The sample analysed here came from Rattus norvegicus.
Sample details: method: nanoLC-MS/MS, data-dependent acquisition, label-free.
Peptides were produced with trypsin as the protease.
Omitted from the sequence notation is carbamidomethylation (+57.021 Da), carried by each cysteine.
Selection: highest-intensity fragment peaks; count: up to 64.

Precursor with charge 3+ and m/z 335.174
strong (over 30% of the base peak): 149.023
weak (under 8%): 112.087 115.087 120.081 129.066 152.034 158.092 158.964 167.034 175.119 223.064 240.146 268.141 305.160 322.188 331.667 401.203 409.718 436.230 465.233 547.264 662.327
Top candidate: GQRPENFR
ID confidence: confident
Next best: none
Calculated mass: 1002.4995 Da
Share of listed intensity explained: 24%
Backbone bonds with an ion: 5 of 7
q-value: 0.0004
Protein match: Sigma intracellular receptor 2 (Tmem97, Q5U3Y7)
Species: Rattus norvegicus
Measured neutral mass: 1002.500 Da
Stretches of unproven order: G1-Q2, P4-E5
Explained peaks: imm(R-NH3) (112.087) | imm(F) (120.081) | a2 (158.092) | y1 (175.119) | y2-NH3 (305.160) | y2 (322.188) | y5++ (331.667) | y6-NH3++ (401.203) | y6++ (409.718) | y3 (436.230) | y7-NH3++ (465.233) | y4-H2O (547.264) | y5 (662.327)